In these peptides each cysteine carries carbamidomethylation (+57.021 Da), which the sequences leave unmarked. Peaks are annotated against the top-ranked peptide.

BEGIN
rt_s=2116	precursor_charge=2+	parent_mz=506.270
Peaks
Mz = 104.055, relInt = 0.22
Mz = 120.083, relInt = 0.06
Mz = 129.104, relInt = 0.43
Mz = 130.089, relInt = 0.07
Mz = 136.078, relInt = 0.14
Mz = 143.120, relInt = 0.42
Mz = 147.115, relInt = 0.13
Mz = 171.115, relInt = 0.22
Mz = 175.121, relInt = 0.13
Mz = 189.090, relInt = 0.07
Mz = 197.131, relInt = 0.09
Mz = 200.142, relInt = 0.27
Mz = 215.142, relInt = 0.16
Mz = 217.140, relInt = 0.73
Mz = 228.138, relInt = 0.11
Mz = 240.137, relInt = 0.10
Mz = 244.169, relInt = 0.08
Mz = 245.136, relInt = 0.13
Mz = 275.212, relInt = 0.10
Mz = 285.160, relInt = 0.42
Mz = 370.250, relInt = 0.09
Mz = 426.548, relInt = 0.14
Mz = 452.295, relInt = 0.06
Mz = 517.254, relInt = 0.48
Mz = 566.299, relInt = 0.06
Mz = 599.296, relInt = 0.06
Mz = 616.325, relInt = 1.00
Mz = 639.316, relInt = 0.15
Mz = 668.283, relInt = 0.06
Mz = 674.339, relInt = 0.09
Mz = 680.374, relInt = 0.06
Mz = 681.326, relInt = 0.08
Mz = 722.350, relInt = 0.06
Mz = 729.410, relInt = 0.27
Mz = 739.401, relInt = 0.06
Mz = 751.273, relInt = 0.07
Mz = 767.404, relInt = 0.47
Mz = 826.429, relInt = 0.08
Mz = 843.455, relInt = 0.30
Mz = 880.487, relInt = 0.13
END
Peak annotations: 104.055 is immonium M, 120.083 is immonium F, 129.104 is y1-H2O, 130.089 is y1-NH3, 147.115 is y1, 217.140 is a2, 245.136 is b2, 275.212 is y2, 680.374 is y5, 767.404 is y6, 880.487 is y7
Hits:
1. MLSFEEKK, secure, 99%
Formula: C45H74N10O14S
Calculated mass: 1010.5107 Da
Share of listed intensity explained: 32%
Taxon: Carnobacterium maltaromaticum
Measured neutral mass: 1010.525 Da

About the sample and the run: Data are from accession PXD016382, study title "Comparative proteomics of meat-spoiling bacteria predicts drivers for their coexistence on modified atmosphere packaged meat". Sample details: material: bacterial cells; medium: meat simulation medium; time: exponential growth phase. Protease for the digest: trypsin. Spectra were recorded on Q Exactive HF-X using HCD fragmentation.